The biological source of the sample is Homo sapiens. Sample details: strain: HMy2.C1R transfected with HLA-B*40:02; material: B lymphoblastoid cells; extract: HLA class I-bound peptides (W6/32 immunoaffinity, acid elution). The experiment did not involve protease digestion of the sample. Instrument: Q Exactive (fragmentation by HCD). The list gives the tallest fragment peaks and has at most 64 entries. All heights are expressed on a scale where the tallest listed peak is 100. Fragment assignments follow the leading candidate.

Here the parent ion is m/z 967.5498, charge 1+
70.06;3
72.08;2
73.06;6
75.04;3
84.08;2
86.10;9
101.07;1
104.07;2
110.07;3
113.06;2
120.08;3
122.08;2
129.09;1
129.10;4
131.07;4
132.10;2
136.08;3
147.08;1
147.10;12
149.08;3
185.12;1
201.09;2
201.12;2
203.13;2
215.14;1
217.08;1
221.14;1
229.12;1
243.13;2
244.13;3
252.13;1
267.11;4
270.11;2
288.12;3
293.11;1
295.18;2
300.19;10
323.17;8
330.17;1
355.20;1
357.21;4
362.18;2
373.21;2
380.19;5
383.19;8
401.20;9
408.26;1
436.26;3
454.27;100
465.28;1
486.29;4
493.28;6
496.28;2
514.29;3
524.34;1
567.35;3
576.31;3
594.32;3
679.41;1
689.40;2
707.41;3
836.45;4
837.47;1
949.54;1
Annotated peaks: 132.10 = y1 | 300.19 = y3 | 357.21 = y4 | 454.27 = y5 | 567.35 = y6 | 201.09 = b2 | 288.12 = b3 | 401.20 = b4 | 514.29 = b5 | 836.45 = b9 | 496.28 = b5-H2O | 373.21 = a4 | 486.29 = a5 | 949.54 = precursor-H2O | 201.12 = internal SL | 217.08 = internal ES | 252.13 = internal PGP | 323.17 = internal PGPA | 330.17 = internal ESL | 70.06 = imm P | 86.10 = imm L/I
First choice: AESLIPGPAL
Match confidence: confident
Formula: C44H74N10O14 | Calculated mass: 966.5386 Da | Precursor error: +4.1 ppm | Backbone bonds with an ion: 7 of 9 | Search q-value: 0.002 | From protein: Ceroid-lipofuscinosis neuronal protein 6 (CLN6, Q9NWW5) | Organism: Homo sapiens | Observed mass: 966.543 Da | Residues whose order the peaks leave open: A1-E2, P8-A9